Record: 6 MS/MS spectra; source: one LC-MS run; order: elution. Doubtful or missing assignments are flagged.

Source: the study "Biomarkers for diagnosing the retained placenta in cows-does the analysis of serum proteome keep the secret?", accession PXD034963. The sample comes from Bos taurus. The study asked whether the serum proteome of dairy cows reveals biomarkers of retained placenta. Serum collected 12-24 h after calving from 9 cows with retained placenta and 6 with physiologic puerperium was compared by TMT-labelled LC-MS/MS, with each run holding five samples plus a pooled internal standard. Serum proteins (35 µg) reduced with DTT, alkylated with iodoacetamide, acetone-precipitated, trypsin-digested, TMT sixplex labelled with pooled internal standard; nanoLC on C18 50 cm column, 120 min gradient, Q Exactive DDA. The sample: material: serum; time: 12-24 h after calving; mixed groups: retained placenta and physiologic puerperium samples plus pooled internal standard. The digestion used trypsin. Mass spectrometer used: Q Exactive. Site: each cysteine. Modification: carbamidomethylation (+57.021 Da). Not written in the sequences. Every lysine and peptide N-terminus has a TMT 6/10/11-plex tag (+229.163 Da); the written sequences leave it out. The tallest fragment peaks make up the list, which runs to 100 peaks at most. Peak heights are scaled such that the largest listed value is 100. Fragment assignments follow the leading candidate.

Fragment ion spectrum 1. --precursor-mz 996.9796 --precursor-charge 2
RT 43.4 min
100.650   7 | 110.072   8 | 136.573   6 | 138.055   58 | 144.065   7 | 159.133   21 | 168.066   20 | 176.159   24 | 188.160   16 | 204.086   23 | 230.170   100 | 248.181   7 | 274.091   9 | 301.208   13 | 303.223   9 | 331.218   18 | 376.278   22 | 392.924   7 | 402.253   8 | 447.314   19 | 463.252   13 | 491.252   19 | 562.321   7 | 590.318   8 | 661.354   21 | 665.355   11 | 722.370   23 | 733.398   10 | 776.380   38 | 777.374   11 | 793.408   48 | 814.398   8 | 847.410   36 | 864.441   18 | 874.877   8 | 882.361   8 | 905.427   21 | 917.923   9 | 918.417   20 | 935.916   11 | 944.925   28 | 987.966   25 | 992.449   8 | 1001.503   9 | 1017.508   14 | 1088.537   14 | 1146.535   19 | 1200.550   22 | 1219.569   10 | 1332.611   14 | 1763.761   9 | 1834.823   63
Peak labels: none
Top candidate: unassigned
Observed mass: 1991.945 Da

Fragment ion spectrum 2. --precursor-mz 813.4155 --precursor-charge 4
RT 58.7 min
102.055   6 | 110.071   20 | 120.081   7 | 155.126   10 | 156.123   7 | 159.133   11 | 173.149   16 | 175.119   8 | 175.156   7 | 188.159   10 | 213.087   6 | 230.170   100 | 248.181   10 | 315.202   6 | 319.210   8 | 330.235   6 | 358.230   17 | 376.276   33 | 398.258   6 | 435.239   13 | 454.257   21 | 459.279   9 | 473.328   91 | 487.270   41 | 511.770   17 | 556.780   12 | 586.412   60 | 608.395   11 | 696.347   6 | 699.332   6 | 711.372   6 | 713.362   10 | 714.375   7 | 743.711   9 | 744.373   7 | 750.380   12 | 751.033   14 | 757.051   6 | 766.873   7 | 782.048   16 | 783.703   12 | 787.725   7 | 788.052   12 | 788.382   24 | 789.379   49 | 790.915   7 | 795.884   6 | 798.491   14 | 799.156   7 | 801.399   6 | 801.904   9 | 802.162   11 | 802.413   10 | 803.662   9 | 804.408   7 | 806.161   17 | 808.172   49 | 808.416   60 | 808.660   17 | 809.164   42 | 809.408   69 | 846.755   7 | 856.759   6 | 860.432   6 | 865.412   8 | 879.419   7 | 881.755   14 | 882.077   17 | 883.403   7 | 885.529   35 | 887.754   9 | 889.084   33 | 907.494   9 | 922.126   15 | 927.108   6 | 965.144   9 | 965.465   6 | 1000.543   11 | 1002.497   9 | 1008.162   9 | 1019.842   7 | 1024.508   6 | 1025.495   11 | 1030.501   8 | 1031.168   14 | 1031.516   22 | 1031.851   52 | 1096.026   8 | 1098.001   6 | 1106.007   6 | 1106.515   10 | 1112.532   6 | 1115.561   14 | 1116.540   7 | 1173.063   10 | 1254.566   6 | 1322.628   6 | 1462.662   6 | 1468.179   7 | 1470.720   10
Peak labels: none
Top candidate: no peptide assigned
Observed mass: 3249.633 Da

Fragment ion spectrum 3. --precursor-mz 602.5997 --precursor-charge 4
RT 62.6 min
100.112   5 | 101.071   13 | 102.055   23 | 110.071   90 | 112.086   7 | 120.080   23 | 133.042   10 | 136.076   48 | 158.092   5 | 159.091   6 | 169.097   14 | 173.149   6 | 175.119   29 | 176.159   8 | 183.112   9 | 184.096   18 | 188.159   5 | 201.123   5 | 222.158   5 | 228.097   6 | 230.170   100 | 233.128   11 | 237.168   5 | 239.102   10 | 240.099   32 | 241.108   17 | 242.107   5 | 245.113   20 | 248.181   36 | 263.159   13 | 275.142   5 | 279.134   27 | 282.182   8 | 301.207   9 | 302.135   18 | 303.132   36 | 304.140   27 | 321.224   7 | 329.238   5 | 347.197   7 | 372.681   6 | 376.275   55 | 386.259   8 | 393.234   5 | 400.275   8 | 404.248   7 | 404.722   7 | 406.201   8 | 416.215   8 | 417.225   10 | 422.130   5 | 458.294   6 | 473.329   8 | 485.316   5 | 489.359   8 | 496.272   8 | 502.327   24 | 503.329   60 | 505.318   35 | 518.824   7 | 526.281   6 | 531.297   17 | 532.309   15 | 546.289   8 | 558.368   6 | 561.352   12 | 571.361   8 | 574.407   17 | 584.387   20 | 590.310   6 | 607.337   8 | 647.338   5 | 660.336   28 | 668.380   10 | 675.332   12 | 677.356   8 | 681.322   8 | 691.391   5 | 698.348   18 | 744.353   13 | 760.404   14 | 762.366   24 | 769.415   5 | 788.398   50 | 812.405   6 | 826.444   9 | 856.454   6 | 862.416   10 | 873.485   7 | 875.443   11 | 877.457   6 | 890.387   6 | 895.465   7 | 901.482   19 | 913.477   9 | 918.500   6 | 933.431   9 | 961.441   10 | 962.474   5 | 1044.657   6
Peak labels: none
Top candidate: unassigned
Observed mass: 2406.370 Da

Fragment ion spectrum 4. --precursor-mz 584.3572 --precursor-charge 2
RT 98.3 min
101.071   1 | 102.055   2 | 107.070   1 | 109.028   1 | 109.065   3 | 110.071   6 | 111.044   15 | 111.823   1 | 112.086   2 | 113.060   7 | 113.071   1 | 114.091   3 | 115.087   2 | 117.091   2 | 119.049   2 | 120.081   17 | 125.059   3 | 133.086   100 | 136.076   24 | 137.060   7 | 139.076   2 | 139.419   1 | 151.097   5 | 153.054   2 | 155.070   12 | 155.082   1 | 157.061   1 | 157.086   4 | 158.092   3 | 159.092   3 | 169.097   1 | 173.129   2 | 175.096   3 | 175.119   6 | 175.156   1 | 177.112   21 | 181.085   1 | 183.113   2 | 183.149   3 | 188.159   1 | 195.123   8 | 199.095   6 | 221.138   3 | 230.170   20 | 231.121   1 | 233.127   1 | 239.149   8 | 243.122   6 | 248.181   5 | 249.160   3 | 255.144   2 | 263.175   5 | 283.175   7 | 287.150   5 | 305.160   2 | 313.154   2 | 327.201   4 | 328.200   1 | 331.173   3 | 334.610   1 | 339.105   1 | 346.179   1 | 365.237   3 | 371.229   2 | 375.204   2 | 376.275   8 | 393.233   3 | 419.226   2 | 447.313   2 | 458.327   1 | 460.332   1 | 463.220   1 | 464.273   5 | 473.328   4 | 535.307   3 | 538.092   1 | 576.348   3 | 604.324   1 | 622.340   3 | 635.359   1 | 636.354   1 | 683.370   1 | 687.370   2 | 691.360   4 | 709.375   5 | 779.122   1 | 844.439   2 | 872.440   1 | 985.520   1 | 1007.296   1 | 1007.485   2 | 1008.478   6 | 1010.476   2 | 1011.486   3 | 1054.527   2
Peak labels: none
Top candidate: no reliable match
Observed mass: 1166.700 Da

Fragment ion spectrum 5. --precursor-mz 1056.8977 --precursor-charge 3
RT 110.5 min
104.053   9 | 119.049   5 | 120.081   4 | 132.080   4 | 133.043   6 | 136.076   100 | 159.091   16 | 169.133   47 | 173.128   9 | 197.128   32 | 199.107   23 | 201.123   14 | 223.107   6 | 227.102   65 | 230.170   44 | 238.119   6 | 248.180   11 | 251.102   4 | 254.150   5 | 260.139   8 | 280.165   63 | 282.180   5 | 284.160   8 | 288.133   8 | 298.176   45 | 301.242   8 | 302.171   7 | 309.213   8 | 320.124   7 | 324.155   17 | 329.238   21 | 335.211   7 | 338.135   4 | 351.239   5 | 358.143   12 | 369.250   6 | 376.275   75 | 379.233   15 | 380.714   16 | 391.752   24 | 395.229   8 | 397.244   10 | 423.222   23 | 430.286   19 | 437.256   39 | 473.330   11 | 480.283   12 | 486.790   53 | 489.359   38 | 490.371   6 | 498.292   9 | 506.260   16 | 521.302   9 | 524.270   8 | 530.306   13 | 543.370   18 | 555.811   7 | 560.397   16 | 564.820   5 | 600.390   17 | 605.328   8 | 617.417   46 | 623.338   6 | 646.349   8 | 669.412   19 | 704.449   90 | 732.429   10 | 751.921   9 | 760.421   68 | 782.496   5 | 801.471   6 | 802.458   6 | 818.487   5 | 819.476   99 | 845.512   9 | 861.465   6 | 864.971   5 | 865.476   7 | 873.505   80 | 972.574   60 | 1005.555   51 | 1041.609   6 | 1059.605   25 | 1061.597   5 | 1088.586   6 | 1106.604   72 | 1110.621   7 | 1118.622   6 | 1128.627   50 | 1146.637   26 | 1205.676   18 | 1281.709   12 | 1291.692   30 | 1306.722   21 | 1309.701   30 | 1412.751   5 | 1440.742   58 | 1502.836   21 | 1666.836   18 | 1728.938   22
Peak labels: none
Top candidate: no reliable match
Observed mass: 3167.671 Da

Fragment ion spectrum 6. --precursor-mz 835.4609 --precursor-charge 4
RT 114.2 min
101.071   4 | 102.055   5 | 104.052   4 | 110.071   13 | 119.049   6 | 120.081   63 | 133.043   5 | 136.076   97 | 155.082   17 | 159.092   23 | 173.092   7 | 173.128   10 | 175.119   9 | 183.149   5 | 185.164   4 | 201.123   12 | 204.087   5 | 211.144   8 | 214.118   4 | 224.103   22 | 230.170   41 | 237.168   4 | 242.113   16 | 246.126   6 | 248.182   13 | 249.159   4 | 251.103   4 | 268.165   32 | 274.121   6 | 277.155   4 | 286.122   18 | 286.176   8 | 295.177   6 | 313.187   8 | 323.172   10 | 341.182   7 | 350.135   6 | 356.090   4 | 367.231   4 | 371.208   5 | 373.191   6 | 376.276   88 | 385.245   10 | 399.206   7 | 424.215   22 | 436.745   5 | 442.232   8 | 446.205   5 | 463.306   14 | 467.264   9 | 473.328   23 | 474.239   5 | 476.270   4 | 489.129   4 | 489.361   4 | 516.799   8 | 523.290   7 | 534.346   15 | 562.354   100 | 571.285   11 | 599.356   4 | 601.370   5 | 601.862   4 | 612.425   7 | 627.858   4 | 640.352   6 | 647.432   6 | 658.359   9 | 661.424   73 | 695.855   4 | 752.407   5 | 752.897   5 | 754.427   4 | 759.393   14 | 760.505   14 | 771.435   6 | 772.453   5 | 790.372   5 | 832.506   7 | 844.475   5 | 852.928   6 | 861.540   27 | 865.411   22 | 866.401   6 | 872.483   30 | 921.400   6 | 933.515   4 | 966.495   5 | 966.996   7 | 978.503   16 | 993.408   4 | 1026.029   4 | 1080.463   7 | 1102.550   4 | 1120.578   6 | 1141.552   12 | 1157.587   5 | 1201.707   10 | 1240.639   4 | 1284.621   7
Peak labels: none
Top candidate: unidentified
Observed mass: 3337.814 Da